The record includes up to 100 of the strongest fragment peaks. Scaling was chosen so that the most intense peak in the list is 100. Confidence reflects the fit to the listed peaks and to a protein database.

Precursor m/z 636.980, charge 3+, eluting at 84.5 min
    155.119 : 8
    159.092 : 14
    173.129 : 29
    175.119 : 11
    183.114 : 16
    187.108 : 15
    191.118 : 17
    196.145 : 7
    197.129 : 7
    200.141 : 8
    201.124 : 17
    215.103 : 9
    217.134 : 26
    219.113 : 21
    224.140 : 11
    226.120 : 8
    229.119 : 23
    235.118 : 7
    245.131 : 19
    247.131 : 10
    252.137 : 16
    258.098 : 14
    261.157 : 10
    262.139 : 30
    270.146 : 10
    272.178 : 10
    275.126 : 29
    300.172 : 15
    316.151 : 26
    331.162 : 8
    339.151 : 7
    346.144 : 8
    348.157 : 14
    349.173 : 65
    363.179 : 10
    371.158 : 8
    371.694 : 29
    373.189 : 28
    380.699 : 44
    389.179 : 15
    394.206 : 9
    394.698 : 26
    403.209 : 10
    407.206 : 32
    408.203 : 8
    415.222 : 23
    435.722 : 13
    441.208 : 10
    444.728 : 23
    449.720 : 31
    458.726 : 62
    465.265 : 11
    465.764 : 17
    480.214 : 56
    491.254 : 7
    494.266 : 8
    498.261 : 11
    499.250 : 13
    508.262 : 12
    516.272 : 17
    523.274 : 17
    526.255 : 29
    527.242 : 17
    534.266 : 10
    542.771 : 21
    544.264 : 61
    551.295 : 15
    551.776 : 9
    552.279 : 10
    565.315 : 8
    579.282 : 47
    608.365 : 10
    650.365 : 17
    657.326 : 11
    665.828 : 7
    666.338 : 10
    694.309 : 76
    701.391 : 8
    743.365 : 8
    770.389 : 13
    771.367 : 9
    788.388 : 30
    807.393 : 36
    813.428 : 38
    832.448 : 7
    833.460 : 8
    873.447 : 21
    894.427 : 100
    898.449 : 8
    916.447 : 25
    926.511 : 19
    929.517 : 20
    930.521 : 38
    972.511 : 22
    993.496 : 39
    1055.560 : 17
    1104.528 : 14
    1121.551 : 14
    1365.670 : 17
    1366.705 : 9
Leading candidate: (+42.01)-LNHHPFQVSIDVMSDK [leaning, 75%]
Interpreted peaks:
  173.129 internal SI-CO
  183.114 internal SI-H2O
  187.108 internal VS
  201.124 internal SI
  215.103 internal DV
  217.134 internal PF-CO
  229.119 internal ID
  235.118 internal HP
  245.131 internal PF
  247.131 internal HH-CO
  252.137 b2-H2O
  262.139 y2
  270.146 b2
  275.126 internal HH
  316.151 internal SID
  331.162 y3-H2O
  346.144 internal DVM
  349.173 y3
  373.189 internal PFQ
  394.698 b6 2+
  407.206 b3
  415.222 internal VSID
  449.720 b7-H2O 2+
  458.726 b7 2+
  480.214 y4
  499.250 b8-H2O 2+
  508.262 b8 2+
  516.272 a4
  526.255 b4-H2O
  527.242 b4-NH3
  542.771 b9-H2O 2+
  544.264 b4
  551.776 b9 2+
  552.279 y10-H2O 2+
  579.282 y5
  657.326 b11-NH3 2+
  665.828 b11 2+
  694.309 y6
  743.365 y13-NH3 2+
  771.367 b6-NH3
  788.388 b6
  807.393 y7
  894.427 y8
  916.447 b7
  993.496 y9
  1104.528 y10-NH3
  1121.551 y10
  1365.670 y12

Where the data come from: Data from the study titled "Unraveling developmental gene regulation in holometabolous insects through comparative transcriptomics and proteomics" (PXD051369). The sample under study is from Bombyx mori. Experimental condition: material: whole animal; time: pupa, day 3 post-pupation; stage: pupa. Cleaved with trypsin. Peptides were fragmented with HCD and the spectra were recorded on Orbitrap Exploris 480.